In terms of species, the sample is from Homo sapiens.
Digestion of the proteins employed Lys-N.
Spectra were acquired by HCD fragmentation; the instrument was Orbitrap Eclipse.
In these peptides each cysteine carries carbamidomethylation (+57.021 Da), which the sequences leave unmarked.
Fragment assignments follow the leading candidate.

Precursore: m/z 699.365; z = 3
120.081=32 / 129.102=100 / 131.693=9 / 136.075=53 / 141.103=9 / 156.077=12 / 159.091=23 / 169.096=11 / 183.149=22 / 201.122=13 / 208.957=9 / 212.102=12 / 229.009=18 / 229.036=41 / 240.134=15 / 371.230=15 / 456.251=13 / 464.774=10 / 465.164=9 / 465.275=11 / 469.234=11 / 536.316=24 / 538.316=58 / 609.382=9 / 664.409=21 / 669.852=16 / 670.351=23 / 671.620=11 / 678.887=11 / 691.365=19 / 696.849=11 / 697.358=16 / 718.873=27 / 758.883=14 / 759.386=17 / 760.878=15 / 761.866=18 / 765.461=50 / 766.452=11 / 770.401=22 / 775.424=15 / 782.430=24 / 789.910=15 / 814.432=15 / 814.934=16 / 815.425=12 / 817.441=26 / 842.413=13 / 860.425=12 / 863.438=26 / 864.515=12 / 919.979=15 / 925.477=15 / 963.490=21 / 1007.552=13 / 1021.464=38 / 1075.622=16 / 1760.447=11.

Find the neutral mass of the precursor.
It is 2095.073 Da, since (m/z − 1.00728) × 3 gives that value.

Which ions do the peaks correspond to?
120.081 = F immonium, 159.091 = W immonium, 240.134 = b2-H2O, 371.230 = b3, 465.164 = FSDD internal, 536.316 = y4, 538.316 = y9^2+, 664.409 = y5, 696.849 = y12^2+, 761.866 = y13-NH3^2+, 765.461 = y6, 770.401 = y13^2+, 863.438 = y14^2+, 864.515 = y7, 919.979 = y15^2+, 1021.464 = b8, 1075.622 = y9

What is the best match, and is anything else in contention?
KELWFSDDPNVTKTLRF
Confidence: firm, 99%